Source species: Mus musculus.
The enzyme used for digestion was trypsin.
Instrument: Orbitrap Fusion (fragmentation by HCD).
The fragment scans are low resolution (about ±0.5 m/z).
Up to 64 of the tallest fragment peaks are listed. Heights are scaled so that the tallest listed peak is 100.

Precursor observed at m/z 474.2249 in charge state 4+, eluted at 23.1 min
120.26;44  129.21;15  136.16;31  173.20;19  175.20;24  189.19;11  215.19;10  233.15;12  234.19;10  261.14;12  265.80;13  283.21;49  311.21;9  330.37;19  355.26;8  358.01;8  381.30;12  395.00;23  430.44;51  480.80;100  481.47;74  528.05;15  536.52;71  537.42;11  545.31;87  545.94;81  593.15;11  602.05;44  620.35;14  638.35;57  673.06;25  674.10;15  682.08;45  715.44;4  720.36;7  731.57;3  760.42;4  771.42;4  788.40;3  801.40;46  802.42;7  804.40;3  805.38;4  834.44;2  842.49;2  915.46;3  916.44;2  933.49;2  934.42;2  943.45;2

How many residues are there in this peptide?
17 residues.

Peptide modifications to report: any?
None.

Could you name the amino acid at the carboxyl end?
Residue: arginine (R).

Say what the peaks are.
| m/z | ion |
|---|---|
| 175.20 | y1 +R |
| 265.80 | y4²⁺ +AKR |
| 330.37 | y5²⁺ +E |
| 788.40 | y6 +E |
| 395.00 | y6²⁺ |
| 430.44 | y7²⁺ +A |
| 480.80 | y8²⁺ +T |
| 545.31 | y9²⁺ +E |
| 602.05 | y10²⁺ +L |
| 682.08 | y12²⁺ +GC |
| 731.57 | y13²⁺ +V |
| 261.14 | b2 +ME |
| 805.38 | b8 |
| 771.42 | y6-NH3 |
| 842.49 | y7-NH3 |
| 673.06 | y12-H2O²⁺ |
| 233.15 | a2 |
| 358.01 | b3-H2O or y9-H2O³⁺ |

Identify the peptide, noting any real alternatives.
MEDGVGCLETAEEAKRR
Confidence: 99%

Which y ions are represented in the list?
y1, y4, y5, y6, y7, y8, y9, y10, y12 and y13.

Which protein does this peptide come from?
Myosin-9 (Myh9, Q8VDD5), residues 1373 to 1389.

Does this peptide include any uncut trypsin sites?
2 skipped, after K15 and R16.